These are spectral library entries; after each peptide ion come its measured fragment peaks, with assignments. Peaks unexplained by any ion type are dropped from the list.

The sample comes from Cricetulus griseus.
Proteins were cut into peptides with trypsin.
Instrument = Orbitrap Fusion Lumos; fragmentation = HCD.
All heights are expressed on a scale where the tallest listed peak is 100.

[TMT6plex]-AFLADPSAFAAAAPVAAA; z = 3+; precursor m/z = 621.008
120.081/26 <immonium F>
143.082/7 <y2-H2O>
161.092/10 <y2>
167.082/12 <PS-H2O internal>
169.097/4 <AP internal>
169.134/16 <PV-CO internal>
185.092/3 <PS internal>
187.071/3 <AD internal>
191.118/3 <AF-CO internal>
197.129/13 <PV internal>
214.119/4 <y3-H2O>
219.113/5 <AF internal>
230.171/14 <cleaved tag>
238.119/7 <PSA-H2O internal>
240.135/3 <AAP internal>
256.130/3 <PSA internal>
268.166/18 <APV internal>
285.156/4 <AAAA internal>
290.150/5 <AFA internal>
301.208/7 <b1>
339.203/10 <AAPV internal>
361.188/3 <AFAA internal>
428.250/4 <y5>
448.276/15 <b2>
533.366/3 <a3>
545.272/3 <PSAFAA internal>
561.360/22 <b3>
632.397/25 <b4>
747.424/100 <b5>
913.499/14 <b7-H2O>
931.509/7 <b7>
974.551/3 <a8>
984.534/4 <b8-H2O>
1002.545/25 <b8>
Confidence: 0.99

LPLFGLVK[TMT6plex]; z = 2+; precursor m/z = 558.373
120.081/8 <immonium F>
183.149/82 <a2>
205.097/2 <FG internal>
211.144/89 <b2>
230.170/31 <cleaved tag>
233.165/9 <LF-CO internal>
261.160/4 <LF internal>
270.181/1 <GLV internal>
306.218/5 <b3-H2O>
318.181/12 <LFG internal>
324.228/13 <b3>
358.213/9 <PLF internal>
376.276/69 <y1>
415.234/8 <PLFG internal>
431.264/2 <LFGL internal>
443.302/3 <a4>
471.296/3 <b4>
475.344/63 <y2>
500.323/7 <a5>
528.319/5 <b5>
588.428/21 <y3>
645.449/96 <y4>
792.517/100 <y5>
905.601/39 <y6>
1002.656/4 <y7>
Confidence: 0.99